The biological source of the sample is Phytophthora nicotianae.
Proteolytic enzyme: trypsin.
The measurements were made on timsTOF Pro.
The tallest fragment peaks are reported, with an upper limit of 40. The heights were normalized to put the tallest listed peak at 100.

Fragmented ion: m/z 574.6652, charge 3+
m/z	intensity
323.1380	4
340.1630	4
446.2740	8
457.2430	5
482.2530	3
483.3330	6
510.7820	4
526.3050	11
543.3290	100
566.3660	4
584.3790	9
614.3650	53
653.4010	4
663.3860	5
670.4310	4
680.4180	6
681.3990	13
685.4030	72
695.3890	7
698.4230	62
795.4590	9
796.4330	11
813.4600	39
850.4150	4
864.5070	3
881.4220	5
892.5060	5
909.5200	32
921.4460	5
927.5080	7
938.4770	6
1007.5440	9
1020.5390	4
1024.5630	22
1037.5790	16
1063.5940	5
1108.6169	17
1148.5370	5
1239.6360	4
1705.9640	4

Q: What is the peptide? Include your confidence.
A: KILGATNPNQAAPGTLR, confident, 99%

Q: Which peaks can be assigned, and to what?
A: 340.1630 [int. PNQ]; 446.2740 [y4]; 483.3330 [b5]; 510.7820 [b10-NH3(2+)]; 526.3050 [y5-NH3]; 543.3290 [y5]; 566.3660 [b6-H2O]; 584.3790 [b6]; 614.3650 [y6]; 670.4310 [a7]; 680.4180 [b7-H2O]; 681.3990 [b7-NH3]; 685.4030 [y7]; 698.4230 [b7]; 796.4330 [y8-NH3]; 813.4600 [y8]; 909.5200 [b9]; 927.5080 [y9]; 1024.5630 [y10]; 1037.5790 [b10]; 1108.6169 [b11]

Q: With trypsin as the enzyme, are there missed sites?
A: 1, namely after K1.